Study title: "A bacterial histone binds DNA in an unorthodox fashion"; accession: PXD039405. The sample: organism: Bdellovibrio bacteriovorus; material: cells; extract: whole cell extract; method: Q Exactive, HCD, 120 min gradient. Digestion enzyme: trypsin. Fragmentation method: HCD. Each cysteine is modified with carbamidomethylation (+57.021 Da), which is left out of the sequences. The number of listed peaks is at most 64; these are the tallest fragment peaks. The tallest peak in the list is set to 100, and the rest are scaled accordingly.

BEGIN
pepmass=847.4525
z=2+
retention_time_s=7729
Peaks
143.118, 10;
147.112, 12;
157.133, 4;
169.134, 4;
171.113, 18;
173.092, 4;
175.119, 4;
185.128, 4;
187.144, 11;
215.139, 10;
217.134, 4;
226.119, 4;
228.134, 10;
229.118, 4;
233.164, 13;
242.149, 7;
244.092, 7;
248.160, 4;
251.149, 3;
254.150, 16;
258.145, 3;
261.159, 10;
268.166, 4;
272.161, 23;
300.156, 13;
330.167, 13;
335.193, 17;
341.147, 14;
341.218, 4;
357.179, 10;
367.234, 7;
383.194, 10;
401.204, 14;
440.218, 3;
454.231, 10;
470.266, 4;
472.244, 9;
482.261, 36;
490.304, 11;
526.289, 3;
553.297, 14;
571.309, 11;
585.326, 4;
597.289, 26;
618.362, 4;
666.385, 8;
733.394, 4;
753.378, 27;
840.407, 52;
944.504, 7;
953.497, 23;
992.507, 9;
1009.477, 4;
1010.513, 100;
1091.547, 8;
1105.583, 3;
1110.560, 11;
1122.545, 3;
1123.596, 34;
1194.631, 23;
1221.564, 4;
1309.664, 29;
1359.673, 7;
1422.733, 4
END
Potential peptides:
#1 VATLDALGLSGVDFSTK | 99%
PTMs: none; Elemental formula: C75H124N18O26; Mass error: -1.8 ppm; Matched intensity: 76%; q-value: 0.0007; Protein: Flagellin (fliC5, Q6H8R3); Location: 168-184; Peptide ends: one end was not made by the enzyme; Order not shown by the fragments: V1-A2, G11-V12
Identified fragments: y(1) +K 147.11, y(2) +T 248.16, y(3) +S 335.19, y(4) +F 482.26, y(5) +D 597.29, y(7) +GV 753.38, y(8) +S 840.41, y(9) +L 953.50, y(10) +G 1010.51, y(11) +L 1123.60, y(12) +A 1194.63, y(13) +D 1309.66, b(2) +VA 171.11, b(3) +T 272.16, b(6) +LDA 571.31, y(10)-H2O 992.51, y(11)-H2O 1105.58, b(3)-H2O 254.15, b(4)-H2O 367.23, b(6)-H2O 553.30, b(7)-H2O 666.39, a(2) 143.12, internal-AL-CO 157.13, internal-AT 173.09, internal-AL 185.13, internal-TL-CO 187.14, internal-TL 215.14, internal-LD 229.12, internal-ALG 242.15, internal-GLS 258.15, internal-LDA 300.16, internal-TLD 330.17, internal-DALG 357.18, internal-ATLD 401.20